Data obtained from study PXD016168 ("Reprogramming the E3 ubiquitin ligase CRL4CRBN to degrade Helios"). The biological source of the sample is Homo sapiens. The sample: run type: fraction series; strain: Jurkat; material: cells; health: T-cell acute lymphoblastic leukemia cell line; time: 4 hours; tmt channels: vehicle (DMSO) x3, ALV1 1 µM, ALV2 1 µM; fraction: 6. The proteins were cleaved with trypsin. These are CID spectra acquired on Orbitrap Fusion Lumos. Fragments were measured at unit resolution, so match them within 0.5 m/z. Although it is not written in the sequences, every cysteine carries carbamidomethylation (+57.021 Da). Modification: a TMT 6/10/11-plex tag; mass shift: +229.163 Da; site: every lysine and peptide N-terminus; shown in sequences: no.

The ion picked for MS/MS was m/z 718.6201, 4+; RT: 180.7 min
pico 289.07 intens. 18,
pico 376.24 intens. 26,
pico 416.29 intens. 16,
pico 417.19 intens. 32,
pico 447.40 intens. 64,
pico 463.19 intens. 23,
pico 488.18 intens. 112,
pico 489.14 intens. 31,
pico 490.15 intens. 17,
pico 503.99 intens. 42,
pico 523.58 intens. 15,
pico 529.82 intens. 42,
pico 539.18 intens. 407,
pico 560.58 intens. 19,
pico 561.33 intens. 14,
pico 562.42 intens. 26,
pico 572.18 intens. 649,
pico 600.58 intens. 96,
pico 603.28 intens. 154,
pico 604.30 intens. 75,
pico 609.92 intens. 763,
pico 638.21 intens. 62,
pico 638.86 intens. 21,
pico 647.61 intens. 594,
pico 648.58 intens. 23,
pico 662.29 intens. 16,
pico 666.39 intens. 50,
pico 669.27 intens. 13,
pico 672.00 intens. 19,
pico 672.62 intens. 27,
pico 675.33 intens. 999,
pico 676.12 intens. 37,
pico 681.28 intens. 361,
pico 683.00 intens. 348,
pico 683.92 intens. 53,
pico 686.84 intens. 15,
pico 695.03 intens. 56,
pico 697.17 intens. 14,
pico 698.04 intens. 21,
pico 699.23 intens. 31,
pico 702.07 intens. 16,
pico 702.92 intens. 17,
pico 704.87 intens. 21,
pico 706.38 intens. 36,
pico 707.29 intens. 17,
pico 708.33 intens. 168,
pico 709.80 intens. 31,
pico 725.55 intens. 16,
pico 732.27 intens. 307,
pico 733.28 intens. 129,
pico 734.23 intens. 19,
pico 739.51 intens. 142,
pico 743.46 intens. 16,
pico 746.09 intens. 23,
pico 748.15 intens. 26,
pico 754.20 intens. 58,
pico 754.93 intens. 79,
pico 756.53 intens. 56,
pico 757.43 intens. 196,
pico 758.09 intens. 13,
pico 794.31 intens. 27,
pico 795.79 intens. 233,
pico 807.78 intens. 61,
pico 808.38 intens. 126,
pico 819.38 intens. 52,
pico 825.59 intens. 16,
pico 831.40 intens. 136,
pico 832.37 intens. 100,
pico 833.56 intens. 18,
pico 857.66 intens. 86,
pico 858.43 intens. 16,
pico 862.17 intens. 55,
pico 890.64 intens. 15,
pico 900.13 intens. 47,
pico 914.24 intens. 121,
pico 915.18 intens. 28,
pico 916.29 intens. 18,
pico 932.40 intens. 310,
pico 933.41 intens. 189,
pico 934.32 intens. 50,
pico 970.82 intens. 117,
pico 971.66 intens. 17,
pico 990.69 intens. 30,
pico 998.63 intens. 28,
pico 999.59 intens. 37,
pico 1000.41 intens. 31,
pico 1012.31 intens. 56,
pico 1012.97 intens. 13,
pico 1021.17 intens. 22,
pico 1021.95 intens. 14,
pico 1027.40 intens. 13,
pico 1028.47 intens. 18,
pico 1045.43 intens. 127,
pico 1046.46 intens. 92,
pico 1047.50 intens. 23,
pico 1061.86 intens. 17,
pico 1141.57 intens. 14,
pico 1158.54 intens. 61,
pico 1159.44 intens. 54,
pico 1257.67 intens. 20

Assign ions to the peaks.
417.19 y3 +QNR, 488.18 y4 +A, 603.28 y5 +D, 732.27 y6 +E, 831.40 y7 +V, 932.40 y8 +T, 1045.43 y9 +I, 1158.54 y10 +L, 1257.67 y11 +V, 698.04 y12^2+ +H, 683.00 b9^2+, 739.51 b10^2+ +L, 808.38 b11^2+ +H, 539.18 b11^3+, 857.66 b12^2+ +V, 572.18 b12^3+, 914.24 b13^2+ +L, 609.92 b13^3+, 970.82 b14^2+ +I, 647.61 b14^3+, 1021.17 b15^2+ +T, 681.28 b15^3+, 489.14 y4 isotope, 604.30 y5 isotope, 733.28 y6 isotope, 1046.46 y9 isotope, 1159.44 y10 isotope

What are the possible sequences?
  PNWEHLNEDLHVLITVEDAQNR (confidence 99%)

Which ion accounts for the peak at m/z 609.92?
Peak at m/z 609.92, assigned b13^3+: the first 13 residues (PNWEHLNEDLHVL), charge 3+.

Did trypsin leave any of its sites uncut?
None.